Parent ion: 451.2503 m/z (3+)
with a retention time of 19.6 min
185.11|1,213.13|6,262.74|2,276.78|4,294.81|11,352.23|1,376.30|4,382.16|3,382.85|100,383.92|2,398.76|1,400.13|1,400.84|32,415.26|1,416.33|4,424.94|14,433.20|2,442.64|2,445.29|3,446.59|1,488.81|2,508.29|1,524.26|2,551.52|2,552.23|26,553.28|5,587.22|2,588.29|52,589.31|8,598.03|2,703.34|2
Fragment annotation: y1 +K(tmt) at 376.30, y3 +PD at 588.29, y3^2+ at 294.81, y5^2+ +PD at 400.84, b4 at 552.23, b4^2+ at 276.78, b6^2+ +PD at 382.85, parent-18^3+ at 445.29, b4 M+1 at 553.28, y3 M+1 at 589.31
Suggested sequence: (tmt)-AGGHPDPDK(tmt), very strong
Formula: C53[13C]8H96N14[15N]2O18; Calculated mass: 1350.7298 Da; Mass error: -0.5 ppm; Explained intensity: 82%; Cleavages seen: 3 of 8; Protein: Tubulin-specific chaperone E (Tbce, Q8CIV8); Residues whose order the peaks leave open: A1-H4, P5-D6, P7-D8

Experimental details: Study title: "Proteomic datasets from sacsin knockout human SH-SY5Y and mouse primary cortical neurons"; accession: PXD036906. The sample was taken from Mus musculus. The digest was prepared with trypsin. Peptide fragmentation: CID. MS2 resolution: low (0.5 m/z tolerance).